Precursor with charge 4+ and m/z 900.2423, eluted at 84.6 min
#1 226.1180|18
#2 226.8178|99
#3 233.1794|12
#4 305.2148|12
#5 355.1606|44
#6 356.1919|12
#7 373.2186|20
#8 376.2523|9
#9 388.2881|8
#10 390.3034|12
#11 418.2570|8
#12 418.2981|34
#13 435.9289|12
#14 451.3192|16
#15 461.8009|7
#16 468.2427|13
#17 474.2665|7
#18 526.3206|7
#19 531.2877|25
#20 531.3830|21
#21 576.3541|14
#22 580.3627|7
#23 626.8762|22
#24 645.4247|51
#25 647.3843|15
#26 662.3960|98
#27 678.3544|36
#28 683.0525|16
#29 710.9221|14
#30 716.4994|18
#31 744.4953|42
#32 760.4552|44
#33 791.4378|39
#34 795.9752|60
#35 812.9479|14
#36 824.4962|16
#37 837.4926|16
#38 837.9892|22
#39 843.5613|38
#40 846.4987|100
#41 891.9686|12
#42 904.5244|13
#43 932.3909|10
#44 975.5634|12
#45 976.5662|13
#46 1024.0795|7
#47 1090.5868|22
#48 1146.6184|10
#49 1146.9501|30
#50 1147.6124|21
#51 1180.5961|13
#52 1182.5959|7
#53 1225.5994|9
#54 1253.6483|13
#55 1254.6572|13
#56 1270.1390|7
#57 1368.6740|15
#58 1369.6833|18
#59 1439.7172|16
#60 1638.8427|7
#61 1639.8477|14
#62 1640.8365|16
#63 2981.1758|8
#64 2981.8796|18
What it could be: {"[+304.2071]-AGGK[+304.2071]TQTAPVATPQELADYDAIIFGTPTR": "very high, 99%"}
Mods: a TMTpro tag on the N-terminus and a TMTpro tag on K4; Formula: C148[13C]14H259N37[15N]4O50; Calculated mass: 3596.9336 Da; Explained intensity: 55%; Cleavages seen: 20 of 28; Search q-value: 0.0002; Stretches of unproven order: G2-K4, T5-Q6, P13-L16, P27-R29
Peak assignments:
  226.1180 internal PQ
  305.2148 whole tag
  355.1606 internal PQE
  356.1919 y3-NH3
  373.2186 y3
  376.2523 b1
  461.8009 b4^2
  468.2427 internal PQEL
  474.2665 y4
  531.2877 y5
  576.3541 b6^2
  626.8762 b7^2
  662.3960 b8^2
  678.3544 y6
  710.9221 b9^2
  760.4552 b10^2
  791.4378 y7
  795.9752 b11^2
  837.4926 b12-H2O^2
  837.9892 b12-NH3^2
  846.4987 b12^2
  904.5244 y8
  975.5634 y9
  976.5662 y9 isotope
  1090.5868 y10
  1253.6483 y11
  1254.6572 y11 isotope
  1368.6740 y12
  1369.6833 y12 isotope
  1439.7172 y13

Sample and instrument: Protein cleavage by trypsin. Acquired on Orbitrap Fusion Lumos.